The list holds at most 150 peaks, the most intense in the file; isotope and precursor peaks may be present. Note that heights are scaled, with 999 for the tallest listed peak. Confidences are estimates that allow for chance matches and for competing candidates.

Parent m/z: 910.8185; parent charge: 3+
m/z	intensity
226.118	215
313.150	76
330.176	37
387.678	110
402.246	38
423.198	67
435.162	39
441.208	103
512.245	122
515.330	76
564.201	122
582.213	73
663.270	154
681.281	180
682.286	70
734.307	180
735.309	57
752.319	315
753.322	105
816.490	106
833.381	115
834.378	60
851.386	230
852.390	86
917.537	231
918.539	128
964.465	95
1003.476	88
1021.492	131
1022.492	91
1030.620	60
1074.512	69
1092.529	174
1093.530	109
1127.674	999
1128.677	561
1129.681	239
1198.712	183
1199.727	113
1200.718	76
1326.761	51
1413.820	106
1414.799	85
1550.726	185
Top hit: [Carbamidomethyl]-EEHEVAVLGAPQSQAPLTTTVINIR
Probability correct: 70%
Lower-ranked matches: other (30%)
Observed mass: 2729.434 Da
Ions assigned: 402.25 (y3), 515.33 (y4), 816.49 (y7), 917.54 (y8), 1030.62 (y9), 1127.67 (y10), 1198.71 (y11), 1326.76 (y12), 582.21 (b4), 681.28 (b5), 752.32 (b6), 851.39 (b7), 964.47 (b8), 1021.49 (b9), 1092.53 (b10), 435.16 (b3-H2O), 564.20 (b4-H2O), 663.27 (b5-H2O), 734.31 (b6-H2O), 833.38 (b7-H2O), 1003.48 (b9-H2O), 1074.51 (b10-H2O), 226.12 (internal PQ), 313.15 (internal PQS), 441.21 (internal PQSQ), 512.25 (internal PQSQA), 682.29 (b5 isotope), 735.31 (b6-H2O isotope), 753.32 (b6 isotope), 834.38 (b7-H2O isotope), 852.39 (b7 isotope), 918.54 (y8 isotope), 1022.49 (b9 isotope), 1093.53 (b10 isotope), 1128.68 (y10 isotope), 1129.68 (y10 2nd isotope)

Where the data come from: Sample organism: Bos taurus. Sample details: strain: TBL20 (BL20 infected with Theileria annulata Hissar); material: extracellular vesicles from culture supernatant; treatment: Theileria annulata infection; time: 12 hours conditioning; medium: RPMI with 20% EV-depleted fetal calf serum; extract: ultracentrifugation EV pellet, tryptic digest. Protease for the digest: trypsin. For these measurements the instrument was Q Exactive.